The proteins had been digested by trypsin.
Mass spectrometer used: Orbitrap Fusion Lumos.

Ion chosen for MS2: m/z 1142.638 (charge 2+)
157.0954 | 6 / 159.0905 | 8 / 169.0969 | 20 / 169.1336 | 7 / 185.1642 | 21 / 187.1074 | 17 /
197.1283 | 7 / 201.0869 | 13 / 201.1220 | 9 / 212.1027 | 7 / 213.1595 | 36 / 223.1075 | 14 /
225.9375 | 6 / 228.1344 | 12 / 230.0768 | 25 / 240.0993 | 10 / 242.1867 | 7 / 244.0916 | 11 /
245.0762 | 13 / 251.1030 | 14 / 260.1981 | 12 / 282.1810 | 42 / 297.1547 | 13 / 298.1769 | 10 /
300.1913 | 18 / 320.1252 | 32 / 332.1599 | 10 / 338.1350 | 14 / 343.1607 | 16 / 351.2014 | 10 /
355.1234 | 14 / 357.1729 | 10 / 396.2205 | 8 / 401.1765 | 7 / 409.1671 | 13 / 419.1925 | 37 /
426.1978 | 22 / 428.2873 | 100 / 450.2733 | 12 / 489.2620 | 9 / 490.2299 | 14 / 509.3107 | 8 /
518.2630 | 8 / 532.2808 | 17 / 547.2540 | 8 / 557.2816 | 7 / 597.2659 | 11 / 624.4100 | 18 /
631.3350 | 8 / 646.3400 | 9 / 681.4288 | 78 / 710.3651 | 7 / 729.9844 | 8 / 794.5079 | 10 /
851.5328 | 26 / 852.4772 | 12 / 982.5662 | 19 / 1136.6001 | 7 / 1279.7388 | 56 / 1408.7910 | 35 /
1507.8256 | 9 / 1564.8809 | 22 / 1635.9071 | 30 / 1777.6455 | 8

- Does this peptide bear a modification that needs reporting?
  Modifications to report: none.

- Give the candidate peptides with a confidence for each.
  {"IVSYAVSGVEPSIMGIGPVPAIK": "high"}

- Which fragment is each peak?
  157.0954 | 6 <GV internal> / 159.0905 | 8 <?> / 169.0969 | 20 <PA internal> / 169.1336 | 7 <PV-CO internal> / 185.1642 | 21 <a2+> / 187.1074 | 17 <VS internal> /
197.1283 | 7 <PV internal> / 201.0869 | 13 <?> / 201.1220 | 9 <SI internal> / 212.1027 | 7 <?> / 213.1595 | 36 <b2+> / 223.1075 | 14 <SY-CO internal> /
225.9375 | 6 <?> / 228.1344 | 12 <GIG internal> / 230.0768 | 25 <?> / 240.0993 | 10 <?> / 242.1867 | 7 <y2-H2O+> / 244.0916 | 11 <?> /
245.0762 | 13 <?> / 251.1030 | 14 <SY internal> / 260.1981 | 12 <y2+> / 282.1810 | 42 <b3-H2O+> / 297.1547 | 13 <?> / 298.1769 | 10 <PSI internal> /
300.1913 | 18 <b3+> / 320.1252 | 32 <?> / 332.1599 | 10 <?> / 338.1350 | 14 <?> / 343.1607 | 16 <?> / 351.2014 | 10 <GPVP internal> /
355.1234 | 14 <?> / 357.1729 | 10 <?> / 396.2205 | 8 <?> / 401.1765 | 7 <?> / 409.1671 | 13 <?> / 419.1925 | 37 <?> /
426.1978 | 22 <?> / 428.2873 | 100 <y4+> / 450.2733 | 12 <?> / 489.2620 | 9 <?> / 490.2299 | 14 <?> / 509.3107 | 8 <?> /
518.2630 | 8 <?> / 532.2808 | 17 <?> / 547.2540 | 8 <?> / 557.2816 | 7 <?> / 597.2659 | 11 <?> / 624.4100 | 18 <y6+> /
631.3350 | 8 <?> / 646.3400 | 9 <?> / 681.4288 | 78 <y7+> / 710.3651 | 7 <?> / 729.9844 | 8 <?> / 794.5079 | 10 <y8+> /
851.5328 | 26 <y9+> / 852.4772 | 12 <?> / 982.5662 | 19 <y10+> / 1136.6001 | 7 <?> / 1279.7388 | 56 <y13+> / 1408.7910 | 35 <y14+> /
1507.8256 | 9 <y15+> / 1564.8809 | 22 <y16+> / 1635.9071 | 30 <?> / 1777.6455 | 8 <?>

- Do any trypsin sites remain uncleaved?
  Missed cleavages: none.

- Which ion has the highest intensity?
  Identity of m/z 428.2873: y4+ - the last 4 residues (PAIK), charge 1+.

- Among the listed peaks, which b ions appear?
  b2 and b3.